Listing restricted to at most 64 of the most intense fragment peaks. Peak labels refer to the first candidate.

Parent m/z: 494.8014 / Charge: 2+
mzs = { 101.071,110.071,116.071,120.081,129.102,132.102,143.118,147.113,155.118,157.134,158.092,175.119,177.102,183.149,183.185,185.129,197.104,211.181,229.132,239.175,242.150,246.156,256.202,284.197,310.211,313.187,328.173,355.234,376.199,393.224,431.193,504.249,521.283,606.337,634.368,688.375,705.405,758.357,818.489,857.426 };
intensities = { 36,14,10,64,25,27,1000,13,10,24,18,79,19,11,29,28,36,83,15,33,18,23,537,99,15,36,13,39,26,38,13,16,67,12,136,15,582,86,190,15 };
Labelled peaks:
y1 +R	175.119
y2 +A	246.156
y3 +F	393.224
y4 +Q	521.283
y5 +L	634.368
y6 +A	705.405
y7 +L	818.489
b2 +[+57.0215]-LL	284.197
b3 +A	355.234
y1-NH3	158.092
y2-NH3	229.132
y3-NH3	376.199
y6-NH3	688.375
a1	143.118
a2	256.202
internal-LA-CO	157.134
internal-LA	185.129
internal-LQ	242.150
internal-ALQ	313.187
immonium Q	101.071
immonium F	120.081
Peptide matches:
* [+57.0215]-LLALQFAR (high)
Calculated mass: 987.5866 Da | Error: +1.7 ppm | Backbone bonds with an ion: 7 of 7 | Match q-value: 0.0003 | From protein: Epidermal retinol dehydrogenase 2 (SDR16C5, Q8N3Y7) | Position in protein: 55-62 | Order taken from the database: none

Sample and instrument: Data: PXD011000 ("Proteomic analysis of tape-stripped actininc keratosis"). Biological source: Homo sapiens. The sample: material: skin stratum corneum (tape strip); clinical group: actinic keratosis lesion. Digestion protease: trypsin. These are HCD spectra acquired on Q Exactive.